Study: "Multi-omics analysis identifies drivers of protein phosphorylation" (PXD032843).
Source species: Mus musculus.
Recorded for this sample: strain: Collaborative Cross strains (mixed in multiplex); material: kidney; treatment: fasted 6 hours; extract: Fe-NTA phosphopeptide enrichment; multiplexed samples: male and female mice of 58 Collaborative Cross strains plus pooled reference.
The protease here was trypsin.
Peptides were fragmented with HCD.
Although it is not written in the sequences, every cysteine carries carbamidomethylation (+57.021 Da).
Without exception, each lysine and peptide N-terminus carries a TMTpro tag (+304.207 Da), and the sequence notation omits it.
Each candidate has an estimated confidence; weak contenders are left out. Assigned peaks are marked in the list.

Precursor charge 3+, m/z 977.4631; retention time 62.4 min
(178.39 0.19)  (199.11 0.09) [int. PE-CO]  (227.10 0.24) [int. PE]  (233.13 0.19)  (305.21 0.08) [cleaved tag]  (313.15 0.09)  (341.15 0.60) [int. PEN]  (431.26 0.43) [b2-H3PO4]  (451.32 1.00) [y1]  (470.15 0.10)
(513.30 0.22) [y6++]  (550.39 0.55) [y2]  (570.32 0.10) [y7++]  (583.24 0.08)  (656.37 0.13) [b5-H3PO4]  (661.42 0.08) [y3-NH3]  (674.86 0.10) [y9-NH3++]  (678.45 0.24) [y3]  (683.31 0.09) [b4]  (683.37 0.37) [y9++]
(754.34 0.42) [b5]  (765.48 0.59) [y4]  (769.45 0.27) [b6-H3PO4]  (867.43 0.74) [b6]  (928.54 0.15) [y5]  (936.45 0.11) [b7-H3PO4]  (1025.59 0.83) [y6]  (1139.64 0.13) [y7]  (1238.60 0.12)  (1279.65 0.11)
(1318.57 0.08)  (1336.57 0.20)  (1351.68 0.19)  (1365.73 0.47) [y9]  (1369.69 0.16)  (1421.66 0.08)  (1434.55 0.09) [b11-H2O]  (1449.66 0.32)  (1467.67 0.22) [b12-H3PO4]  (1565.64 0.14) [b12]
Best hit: GS(ph)PGALS(ph)SDSELPENPYSQVK
Probability: 0.45
Competing matches: GS(ph)PGALSS(ph)DSELPENPYSQVK (prob. 0.30); GS(ph)PGALSSDS(ph)ELPENPYSQVK (prob. 0.20)
Positional isomers that this scan does not fully resolve.
Taxon: Mus musculus | Observed mass: 2929.367 Da